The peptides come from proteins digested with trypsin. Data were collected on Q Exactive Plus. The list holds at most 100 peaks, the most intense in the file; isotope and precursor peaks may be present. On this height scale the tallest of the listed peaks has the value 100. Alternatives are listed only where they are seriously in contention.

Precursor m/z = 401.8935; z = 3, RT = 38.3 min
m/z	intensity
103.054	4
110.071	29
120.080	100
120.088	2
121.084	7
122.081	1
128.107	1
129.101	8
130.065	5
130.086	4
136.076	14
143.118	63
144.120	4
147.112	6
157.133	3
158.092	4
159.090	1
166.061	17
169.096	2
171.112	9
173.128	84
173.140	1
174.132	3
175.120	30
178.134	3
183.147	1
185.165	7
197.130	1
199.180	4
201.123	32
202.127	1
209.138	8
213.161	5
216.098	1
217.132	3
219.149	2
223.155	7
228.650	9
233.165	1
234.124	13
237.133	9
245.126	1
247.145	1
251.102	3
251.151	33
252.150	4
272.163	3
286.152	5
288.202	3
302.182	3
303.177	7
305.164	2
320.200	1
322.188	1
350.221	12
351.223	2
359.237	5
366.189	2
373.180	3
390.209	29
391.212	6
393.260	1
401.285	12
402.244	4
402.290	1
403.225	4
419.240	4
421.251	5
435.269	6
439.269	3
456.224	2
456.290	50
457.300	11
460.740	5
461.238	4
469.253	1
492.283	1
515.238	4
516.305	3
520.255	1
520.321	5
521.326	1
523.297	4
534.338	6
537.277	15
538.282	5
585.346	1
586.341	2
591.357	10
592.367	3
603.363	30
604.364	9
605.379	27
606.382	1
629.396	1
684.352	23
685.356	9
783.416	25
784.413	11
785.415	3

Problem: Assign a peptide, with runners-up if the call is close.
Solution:
- GLIHVFFSQR (99%)

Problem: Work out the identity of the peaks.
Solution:
| m/z | ion |
|---|---|
| 175.120 | y1 |
| 303.177 | y2 |
| 390.209 | y3 |
| 537.277 | y4 |
| 684.352 | y5 |
| 783.416 | y6 |
| 460.740 | y7++ |
| 171.112 | b2 |
| 421.251 | b4 |
| 520.321 | b5 |
| 158.092 | y1-NH3 |
| 286.152 | y2-NH3 |
| 373.180 | y3-NH3 |
| 520.255 | y4-NH3 |
| 143.118 | a2 |
| 393.260 | a4 |
| 209.138 | internal HV-CO |
| 216.098 | internal SQ |
| 219.149 | internal VF-CO |
| 223.155 | internal IH-CO |
| 237.133 | internal HV |
| 247.145 | internal VF |
| 251.151 | internal IH |
| 350.221 | internal IHV |
| 110.071 | imm(H) |
| 120.080 | imm(F) |
| 121.084 | imm(F) isotope |
| 144.120 | a2 isotope |
| 351.223 | internal IHV isotope |
| 391.212 | y3 isotope |
| 461.238 | y7++ isotope |
| 521.326 | b5 isotope |
| 538.282 | y4 isotope |
| 685.356 | y5 isotope |
| 784.413 | y6 isotope |
| 785.415 | y6 2nd isotope |

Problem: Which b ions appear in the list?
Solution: b2, b4 and b5.

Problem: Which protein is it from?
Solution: Peroxisomal fatty acid beta-oxidation multifunctional protein MFP2 (MFP2, Q9ZPI5), residues 285 to 294; the same sequence is also encoded elsewhere (other genes: 3).